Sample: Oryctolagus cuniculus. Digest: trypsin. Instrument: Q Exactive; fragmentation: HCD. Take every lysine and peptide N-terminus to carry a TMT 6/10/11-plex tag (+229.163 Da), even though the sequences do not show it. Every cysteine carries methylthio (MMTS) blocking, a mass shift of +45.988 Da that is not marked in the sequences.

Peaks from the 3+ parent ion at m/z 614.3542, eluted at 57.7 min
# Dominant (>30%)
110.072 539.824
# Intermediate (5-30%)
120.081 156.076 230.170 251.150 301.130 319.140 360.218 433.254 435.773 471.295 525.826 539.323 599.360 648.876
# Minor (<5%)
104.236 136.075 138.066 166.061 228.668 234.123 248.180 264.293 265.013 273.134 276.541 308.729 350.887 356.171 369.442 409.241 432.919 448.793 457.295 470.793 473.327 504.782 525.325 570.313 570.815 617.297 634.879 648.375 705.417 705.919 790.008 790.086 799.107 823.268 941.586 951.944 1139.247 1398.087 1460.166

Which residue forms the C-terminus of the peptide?
Tyrosine (Y).

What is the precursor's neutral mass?
1840.041 Da, i.e. (m/z − 1.00728) × 3.

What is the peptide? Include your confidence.
GKPEAHFALIHY
Assignment confidence: very high, 98%

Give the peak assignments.
imm. H (110.072); b6(2+) (539.824); b5(2+) (471.295); b8(2+) (648.876); y2 (319.140); imm. F (120.081); cleaved tag (230.170); y2-H2O (301.130); b4(2+) (435.773); int. IH (251.150); b9(2+) 13C (705.919); b9(2+) (705.417); imm. Y (136.075); b5 (941.586); int. AHF (356.171)